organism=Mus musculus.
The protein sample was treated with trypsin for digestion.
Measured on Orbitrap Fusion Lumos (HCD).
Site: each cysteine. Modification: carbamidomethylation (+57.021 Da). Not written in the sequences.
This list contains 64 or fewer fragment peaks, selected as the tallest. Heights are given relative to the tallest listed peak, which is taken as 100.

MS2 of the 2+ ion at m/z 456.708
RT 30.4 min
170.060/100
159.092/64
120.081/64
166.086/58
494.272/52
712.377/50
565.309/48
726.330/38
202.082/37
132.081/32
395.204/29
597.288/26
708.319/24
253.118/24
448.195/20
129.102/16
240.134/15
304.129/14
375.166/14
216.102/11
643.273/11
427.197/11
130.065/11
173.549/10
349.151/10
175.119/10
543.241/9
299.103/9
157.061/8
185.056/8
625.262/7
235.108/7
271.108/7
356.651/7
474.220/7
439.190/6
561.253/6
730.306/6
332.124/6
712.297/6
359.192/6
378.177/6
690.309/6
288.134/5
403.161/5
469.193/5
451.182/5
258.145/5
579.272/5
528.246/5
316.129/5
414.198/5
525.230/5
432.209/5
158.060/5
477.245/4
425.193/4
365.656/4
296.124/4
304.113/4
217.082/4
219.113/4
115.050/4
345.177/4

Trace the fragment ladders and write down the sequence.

Precursor m/z 456.708, charge 2+, neutral mass 911.401 Da.

For the y series, read from the C-terminus and start from water plus a proton (19.018):
y1 166.086: +147.068 = F
y2 253.118: +87.032 = S
y4 469.193: +216.075 = a gap (could be D + T, or E + S, in either order)
y5 597.288: +128.095 = K
y6 726.330: +129.042 = E
Gap between the last y ion and the whole peptide (MH+): 186.08 = W

What the steps support is WEK[216.075]SF; they leave the rest open.

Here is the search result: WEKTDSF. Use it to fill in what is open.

- TD: calculated 216.075, observed 216.075
Calculated mass 911.402 Da; observed 911.401 Da.

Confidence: 99%
Peak annotations:
- 120.081: F immonium
- 159.092: W immonium
- 166.086: y1
- 235.108: y2-H2O
- 253.118: y2
- 288.134: a2
- 304.113: internal-TDS
- 316.129: b2
- 345.177: internal-KTD
- 359.192: internal-EKT
- 365.656: b6-NH3^2+
- 427.197: b3-NH3
- 432.209: internal-KTDS
- 448.195: parent-NH3^2+
- 451.182: y4-H2O
- 469.193: y4
- 474.220: internal-EKTD
- 528.246: b4-NH3
- 579.272: y5-H2O
- 597.288: y5
- 643.273: b5-NH3
- 708.319: y6-H2O
- 726.330: y6
- 730.306: b6-NH3